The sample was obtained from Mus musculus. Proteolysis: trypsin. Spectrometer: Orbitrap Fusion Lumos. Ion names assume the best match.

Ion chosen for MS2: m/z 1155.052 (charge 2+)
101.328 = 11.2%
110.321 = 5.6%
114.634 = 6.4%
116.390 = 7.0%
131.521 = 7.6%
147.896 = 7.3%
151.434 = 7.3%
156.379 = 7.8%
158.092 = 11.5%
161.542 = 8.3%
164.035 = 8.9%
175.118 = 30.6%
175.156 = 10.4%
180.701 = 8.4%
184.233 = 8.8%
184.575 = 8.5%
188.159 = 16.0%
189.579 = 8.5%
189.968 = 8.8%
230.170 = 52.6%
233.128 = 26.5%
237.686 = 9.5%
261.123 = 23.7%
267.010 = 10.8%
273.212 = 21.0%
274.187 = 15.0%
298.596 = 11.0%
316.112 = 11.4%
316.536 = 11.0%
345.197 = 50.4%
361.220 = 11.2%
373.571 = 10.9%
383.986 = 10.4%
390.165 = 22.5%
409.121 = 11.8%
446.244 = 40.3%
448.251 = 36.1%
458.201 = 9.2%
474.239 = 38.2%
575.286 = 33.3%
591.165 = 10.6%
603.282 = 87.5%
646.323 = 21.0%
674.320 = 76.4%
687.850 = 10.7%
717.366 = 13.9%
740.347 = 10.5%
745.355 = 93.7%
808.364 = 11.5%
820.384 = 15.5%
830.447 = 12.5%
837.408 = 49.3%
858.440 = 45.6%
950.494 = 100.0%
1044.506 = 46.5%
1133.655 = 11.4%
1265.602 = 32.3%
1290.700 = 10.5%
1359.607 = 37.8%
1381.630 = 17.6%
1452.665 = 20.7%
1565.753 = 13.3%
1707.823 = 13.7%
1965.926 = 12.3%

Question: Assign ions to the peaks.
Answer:
950.49  y8
745.36  b5
603.28  b3
674.32  b4
230.17  cleaved tag
345.20  b1
837.41  y7
1044.51  b8
858.44  b6
446.24  a2
474.24  b2
1359.61  b11
448.25  y4
575.29  a3
1265.60  y11
175.12  y1
233.13  internal-PY-CO
261.12  internal-PY
390.17  internal-PYE
646.32  a4
820.38  y7-NH3
274.19  y2
717.37  a5
830.45  a6
158.09  y1-NH3
316.11  internal-DAE
361.22  y3

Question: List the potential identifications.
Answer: [TMT6plex]-DEEAALADAEDIPYESSVR (prob. 99%)

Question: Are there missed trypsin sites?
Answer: Missed cleavages: none.

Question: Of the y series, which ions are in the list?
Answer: y1, y2, y3, y4, y7, y8 and y11.